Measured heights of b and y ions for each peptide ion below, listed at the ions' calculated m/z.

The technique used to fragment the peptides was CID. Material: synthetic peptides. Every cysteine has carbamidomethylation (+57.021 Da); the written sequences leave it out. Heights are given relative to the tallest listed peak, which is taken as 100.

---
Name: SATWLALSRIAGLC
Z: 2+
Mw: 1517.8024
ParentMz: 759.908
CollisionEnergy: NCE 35
mz_array: [260.124,292.133,349.154,420.191,445.250,446.203,493.775,533.275,537.310,550.317,559.287,585.835,614.346,630.325,630.350,670.888,680.874,689.376,716.392,743.409,776.408,830.441,889.492,960.530,986.542,1073.614,1099.626,1170.663,1227.684,1259.693,1340.769,1360.741]
intensity_array: [1,11,28,17,1,5,2,10,1,1,14,5,22,15,15,63,3,16,4,14,29,5,30,40,20,52,41,100,14,2,49,1]
label: ["b3","y2","y3","y4","y8²⁺","b4","b9²⁺","y5","y10²⁺","b10²⁺","b5","b11²⁺","b12²⁺","b6","y11²⁺","b13²⁺","y12²⁺","y6","y13²⁺","b7","y7","b8","y8","y9","b9","y10","b10","b11","b12","y11","b13","y12"]

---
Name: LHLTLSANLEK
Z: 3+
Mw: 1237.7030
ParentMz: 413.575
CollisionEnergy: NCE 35
mz_array: [126.079,138.581,147.113,182.621,195.123,233.145,251.150,252.145,276.155,287.663,289.687,331.179,333.203,364.234,368.721,387.721,389.239,425.743,438.245,465.282,494.787,503.282,546.806,563.317,574.320,578.366,661.352,665.398,736.435,774.436,850.478,963.562]
intensity_array: [1,1,9,1,1,5,11,12,69,26,18,100,34,6,44,7,25,6,1,31,2,84,18,1,53,65,66,15,5,1,2,1]
label: ["b2²⁺","y2²⁺","y1","b3²⁺","y3²⁺","b4²⁺","b2","y4²⁺","y2","y5²⁺","b5²⁺","y6²⁺","b6²⁺","b3","b7²⁺","y7²⁺","y3","b8²⁺","y8²⁺","b4","y9²⁺","y4","b10²⁺","y10²⁺","y5","b5","y6","b6","b7","y7","b8","b9"]

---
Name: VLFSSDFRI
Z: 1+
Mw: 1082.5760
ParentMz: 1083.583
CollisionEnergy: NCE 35
mz_array: [360.228,435.271,447.260,534.292,550.298,637.330,649.319,724.362,796.388,871.431,952.489,984.515]
intensity_array: [1,100,1,1,4,2,5,4,3,6,40,2]
label: ["b3","y3","b4","b5","y4","y5","b6","y6","b7","y7","b8","y8"]

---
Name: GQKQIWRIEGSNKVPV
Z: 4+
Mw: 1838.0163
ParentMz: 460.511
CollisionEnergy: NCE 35
mz_array: [186.087,215.139,221.624,221.655,278.166,278.676,299.840,314.182,314.207,322.192,337.535,350.703,371.206,380.549,399.556,415.224,428.567,428.907,442.241,442.302,449.256,466.581,466.602,471.766,505.798,509.279,509.288,542.302,549.817,551.986,555.325,556.345,570.320,574.653,598.830,642.346,642.857,643.377,699.368,699.399,700.399,741.404,763.415,763.428,827.475,829.441,942.525,1283.686]
intensity_array: [1,19,1,1,4,4,1,3,3,2,1,1,2,4,2,1,6,4,8,8,7,1,1,1,1,4,4,100,3,16,1,9,6,60,10,3,15,15,3,3,1,1,14,14,1,1,1,1]
label: ["b2","y2","b4²⁺","y4²⁺","b5²⁺","y5²⁺","b7³⁺","b3","y3","y6²⁺","b8³⁺","y7²⁺","b6²⁺","b9³⁺","b10³⁺","y8²⁺","b11³⁺","y11³⁺","b4","y4","b7²⁺","b12³⁺","y12³⁺","y9²⁺","b8²⁺","b13³⁺","y13³⁺","b14³⁺","y10²⁺","y14³⁺","b5","y5","b9²⁺","b15³⁺","b10²⁺","b11²⁺","y11²⁺","y6","b12²⁺","y12²⁺","y7","b6","b13²⁺","y13²⁺","y14²⁺","y8","y9","b11"]

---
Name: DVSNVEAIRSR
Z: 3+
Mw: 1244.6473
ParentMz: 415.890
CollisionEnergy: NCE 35
mz_array: [175.119,209.630,215.103,262.151,266.172,301.690,302.135,366.212,415.746,418.252,472.767,515.246,516.283,536.275,602.373,644.289,715.326,731.416,828.410,830.484,984.511,1071.543]
intensity_array: [1,1,9,1,1,2,2,3,1,1,5,1,100,1,1,1,1,1,1,1,1,1]
label: ["y1","y3²⁺","b2","y2","y4²⁺","y5²⁺","b3","y6²⁺","y7²⁺","y3","y8²⁺","b5","y9²⁺","b10²⁺","y5","b6","b7","y6","b8","y7","b9","b10"]